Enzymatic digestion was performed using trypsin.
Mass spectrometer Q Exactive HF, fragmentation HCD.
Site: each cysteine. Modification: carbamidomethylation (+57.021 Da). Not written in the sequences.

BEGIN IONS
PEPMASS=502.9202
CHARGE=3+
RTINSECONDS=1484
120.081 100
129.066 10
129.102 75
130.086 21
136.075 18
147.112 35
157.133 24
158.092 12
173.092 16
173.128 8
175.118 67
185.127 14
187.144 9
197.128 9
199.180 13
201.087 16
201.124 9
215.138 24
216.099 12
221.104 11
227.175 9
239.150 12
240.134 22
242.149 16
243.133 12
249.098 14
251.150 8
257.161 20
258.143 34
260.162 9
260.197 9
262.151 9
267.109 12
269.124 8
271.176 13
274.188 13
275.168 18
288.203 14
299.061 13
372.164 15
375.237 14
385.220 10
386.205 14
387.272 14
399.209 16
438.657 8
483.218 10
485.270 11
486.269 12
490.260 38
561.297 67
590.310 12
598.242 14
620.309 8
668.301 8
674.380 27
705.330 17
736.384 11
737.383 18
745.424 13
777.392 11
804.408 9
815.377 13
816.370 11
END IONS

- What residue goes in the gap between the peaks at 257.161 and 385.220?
  A gap of 128.059 fits glutamine (Q), residue mass 128.059.

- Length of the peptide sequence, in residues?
  Number of residues: 13.

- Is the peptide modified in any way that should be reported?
  No modifications to list.

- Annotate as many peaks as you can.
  [(120.081, "b2-H2O^2+"), (129.102, "y1-H2O"), (561.297, "y5"), (490.260, "y4"), (147.112, "y1"), (258.143, "y2-NH3"), (674.380, "y6"), (157.133, "internal AL-CO"), (240.134, "b2-NH3"), (130.086, "y1-NH3"), (257.161, "b2"), (275.168, "y2"), (598.242, "b5-NH3"), (185.127, "internal AL"), (386.205, "y3-NH3"), (815.377, "b7-H2O"), (745.424, "y7"), (239.150, "b2-H2O"), (216.099, "internal SQ"), (385.220, "b3"), (483.218, "b4-NH3")]

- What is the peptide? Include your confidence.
  1. QKQDDFALASQQK, probability 99%